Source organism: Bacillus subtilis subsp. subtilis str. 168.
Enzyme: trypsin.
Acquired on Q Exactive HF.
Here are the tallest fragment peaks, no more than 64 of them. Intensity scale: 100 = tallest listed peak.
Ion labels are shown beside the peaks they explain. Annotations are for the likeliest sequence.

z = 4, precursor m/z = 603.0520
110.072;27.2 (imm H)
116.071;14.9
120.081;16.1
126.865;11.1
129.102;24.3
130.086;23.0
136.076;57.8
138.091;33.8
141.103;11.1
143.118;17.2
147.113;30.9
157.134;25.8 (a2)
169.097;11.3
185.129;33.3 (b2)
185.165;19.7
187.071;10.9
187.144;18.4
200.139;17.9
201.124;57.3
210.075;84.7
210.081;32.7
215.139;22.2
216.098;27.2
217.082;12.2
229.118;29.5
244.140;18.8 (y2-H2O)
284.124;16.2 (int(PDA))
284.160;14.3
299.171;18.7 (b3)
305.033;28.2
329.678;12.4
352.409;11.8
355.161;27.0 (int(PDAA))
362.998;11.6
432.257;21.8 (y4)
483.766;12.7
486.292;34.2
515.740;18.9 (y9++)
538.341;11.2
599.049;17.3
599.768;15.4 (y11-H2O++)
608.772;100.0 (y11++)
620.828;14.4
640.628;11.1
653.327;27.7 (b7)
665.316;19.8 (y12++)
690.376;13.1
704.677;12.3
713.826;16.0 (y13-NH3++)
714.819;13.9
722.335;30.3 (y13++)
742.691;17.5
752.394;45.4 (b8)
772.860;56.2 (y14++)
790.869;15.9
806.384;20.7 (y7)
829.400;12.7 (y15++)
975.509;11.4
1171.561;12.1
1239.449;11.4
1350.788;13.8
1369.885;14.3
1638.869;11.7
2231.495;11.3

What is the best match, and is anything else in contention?
LANPDAAVITNIGESHMQDLGSR
Confidence in the match: confident